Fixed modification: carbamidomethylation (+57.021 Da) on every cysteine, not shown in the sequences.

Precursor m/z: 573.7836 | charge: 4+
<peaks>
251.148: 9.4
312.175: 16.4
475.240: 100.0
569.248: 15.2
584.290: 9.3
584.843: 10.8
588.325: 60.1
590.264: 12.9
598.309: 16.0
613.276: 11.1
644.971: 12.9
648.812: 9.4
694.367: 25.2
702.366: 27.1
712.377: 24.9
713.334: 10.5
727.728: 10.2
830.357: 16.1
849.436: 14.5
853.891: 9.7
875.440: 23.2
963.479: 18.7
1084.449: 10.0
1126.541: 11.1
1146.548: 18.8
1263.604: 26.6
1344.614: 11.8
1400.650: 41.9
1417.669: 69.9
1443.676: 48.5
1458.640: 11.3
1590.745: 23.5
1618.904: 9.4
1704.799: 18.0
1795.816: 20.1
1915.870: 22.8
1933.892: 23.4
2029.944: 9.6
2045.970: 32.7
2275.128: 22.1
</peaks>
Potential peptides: {"FVLHTNYPGHYNFNIYHR": "very strong"}
Precursor error: +1.2 ppm
Share of listed intensity explained: 75%
Backbone bonds with an ion: 13 of 17
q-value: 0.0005
Protein match: Phagosome assembly factor 1 (Phaf1, Q922R1)
Position in protein: 307-324
Protein's organism: Mus musculus
Observed mass: 2291.105 Da
Residues the ladder does not order: F1-V2, T5-N6, P8-G9, H17-R18
Labelled peaks:
int(LH)	251.148
y2	312.175
y3	475.240
int(PGHYN)	569.248
y4	588.325
y15^3	644.971
b6-H2O	694.367
y5	702.366
b6	712.377
b12-H2O^2	713.334
y6	849.436
b7	875.440
y7	963.479
y8	1126.541
y9	1263.604
y11-NH3	1400.650
y11	1417.669
b12	1443.676
b13	1590.745
b14	1704.799
y14	1795.816
y15-NH3	1915.870
y16	2045.970

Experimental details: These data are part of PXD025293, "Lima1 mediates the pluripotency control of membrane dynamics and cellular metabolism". The sample derives from Mus musculus. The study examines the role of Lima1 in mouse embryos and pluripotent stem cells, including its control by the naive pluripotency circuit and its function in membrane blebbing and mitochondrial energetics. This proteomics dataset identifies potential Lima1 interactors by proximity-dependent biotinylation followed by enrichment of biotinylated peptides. Recorded for this sample: treatment: proximity-dependent biotinylation of Lima1 interactors; extract: anti-biotin antibody enrichment of biotinylated peptides. Proteolysis was carried out with trypsin. For these measurements the instrument was timsTOF Pro. The peak lists were processed by MaxQuant, which moves fragments of known charge to their 1+ m/z.